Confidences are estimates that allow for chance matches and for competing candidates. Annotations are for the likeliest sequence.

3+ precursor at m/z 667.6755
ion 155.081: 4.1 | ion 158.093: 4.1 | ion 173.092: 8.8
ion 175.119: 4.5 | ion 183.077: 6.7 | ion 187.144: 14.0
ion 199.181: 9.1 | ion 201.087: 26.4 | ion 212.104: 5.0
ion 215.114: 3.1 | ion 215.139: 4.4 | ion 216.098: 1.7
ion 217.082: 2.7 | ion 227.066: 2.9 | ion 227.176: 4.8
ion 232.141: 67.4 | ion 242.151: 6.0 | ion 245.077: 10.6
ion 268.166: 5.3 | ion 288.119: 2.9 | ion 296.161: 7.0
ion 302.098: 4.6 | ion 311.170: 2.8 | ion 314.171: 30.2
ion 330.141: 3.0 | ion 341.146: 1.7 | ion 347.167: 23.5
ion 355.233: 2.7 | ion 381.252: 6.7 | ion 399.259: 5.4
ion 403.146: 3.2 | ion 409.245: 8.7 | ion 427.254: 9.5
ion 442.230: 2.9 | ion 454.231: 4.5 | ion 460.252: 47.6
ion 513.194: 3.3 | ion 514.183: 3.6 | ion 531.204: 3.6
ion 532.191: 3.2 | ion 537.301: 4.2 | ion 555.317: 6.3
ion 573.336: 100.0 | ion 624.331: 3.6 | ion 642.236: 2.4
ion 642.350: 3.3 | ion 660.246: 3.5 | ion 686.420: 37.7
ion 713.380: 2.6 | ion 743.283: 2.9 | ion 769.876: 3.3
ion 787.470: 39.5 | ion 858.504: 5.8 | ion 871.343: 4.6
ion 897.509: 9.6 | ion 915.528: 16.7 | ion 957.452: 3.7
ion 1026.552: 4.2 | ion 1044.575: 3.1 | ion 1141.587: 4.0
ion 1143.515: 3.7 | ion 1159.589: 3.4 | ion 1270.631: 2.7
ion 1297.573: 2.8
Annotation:
175.12 y1 +R
232.14 y2 +G
347.17 y3 +D
460.25 y4 +L
573.34 y5 +L
686.42 y6 +I
787.47 y7 +T
858.50 y8 +A
915.53 y9 +G
1044.58 y10 +E
1159.59 y11 +D
201.09 b2 +EA
314.17 b3 +L
427.25 b4 +I
555.32 b5 +Q
642.35 b6 +S
713.38 b7 +A
957.45 b9 +ED
1143.52 b11 +EG
158.09 y1-NH3
215.11 y2-NH3
330.14 y3-NH3
897.51 y9-H2O
1026.55 y10-H2O
1141.59 y11-H2O
1270.63 y12-H2O
183.08 b2-H2O
296.16 b3-H2O
409.25 b4-H2O
537.30 b5-H2O
624.33 b6-H2O
173.09 a2
399.26 a4
187.14 internal TI-CO
199.18 internal LI-CO
215.14 internal TI
216.10 internal QS
217.08 internal ED-CO
227.07 internal ED-H2O
227.18 internal LI
242.15 internal IQ
245.08 internal ED
288.12 internal SAE
302.10 internal DEG
355.23 internal LIQ
403.15 internal SAED
Suggested sequence: EALIQSAEDEGATILLDGR (0.99)
PTMs: none
Precursor mass error: -0.8 ppm
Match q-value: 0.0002
Observed mass: 2000.005 Da
Cleavage: one end was not made by the enzyme
Stretches of unproven order: E1-A2

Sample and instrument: The origin of the sample is Verticillium dahliae JR2. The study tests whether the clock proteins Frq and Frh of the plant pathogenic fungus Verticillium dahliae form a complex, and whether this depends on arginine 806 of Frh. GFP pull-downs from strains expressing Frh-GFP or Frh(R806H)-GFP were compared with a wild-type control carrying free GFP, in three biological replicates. Sample conditions: strain: JR2; material: mycelium; medium: simulated xylem medium; time: 2 days; extract: GFP pull-down eluate. The protease used was trypsin. Data were collected on Q Exactive HF. These are deconvoluted peaks, so an ion of higher charge, the precursor included, can appear at its 1+ m/z.